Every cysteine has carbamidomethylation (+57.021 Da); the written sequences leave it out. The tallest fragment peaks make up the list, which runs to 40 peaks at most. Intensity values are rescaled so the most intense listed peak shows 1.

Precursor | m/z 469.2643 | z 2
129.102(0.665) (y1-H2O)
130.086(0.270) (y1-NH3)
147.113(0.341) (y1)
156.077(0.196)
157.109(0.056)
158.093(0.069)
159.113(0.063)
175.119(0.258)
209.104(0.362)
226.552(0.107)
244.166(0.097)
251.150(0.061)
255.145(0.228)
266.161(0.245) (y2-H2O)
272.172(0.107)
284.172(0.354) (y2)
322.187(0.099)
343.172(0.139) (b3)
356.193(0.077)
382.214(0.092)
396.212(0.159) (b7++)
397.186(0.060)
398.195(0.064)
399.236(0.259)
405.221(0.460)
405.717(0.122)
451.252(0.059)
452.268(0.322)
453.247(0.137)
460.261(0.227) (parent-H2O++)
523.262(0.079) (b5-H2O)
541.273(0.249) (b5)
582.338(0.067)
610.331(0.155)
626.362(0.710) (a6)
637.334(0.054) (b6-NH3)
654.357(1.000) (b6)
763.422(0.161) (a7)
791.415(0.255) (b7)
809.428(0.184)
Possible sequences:
* RGEPTLHK, 99%
Mods: none
Formula: C40H68N14O12
Theoretical neutral mass: 936.5141 Da
Bond coverage: 4 of 7
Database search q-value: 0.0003
Order not shown by the fragments: R1-E3, P4-T5

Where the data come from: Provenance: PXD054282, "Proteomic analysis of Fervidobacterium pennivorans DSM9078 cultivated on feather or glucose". Sample source (organism): Fervidobacterium pennivorans DSM 9078. Recorded for this sample: strain: DSM 9078; genome: CP003260. Proteolysis: trypsin. Recorded on Orbitrap Exploris 480.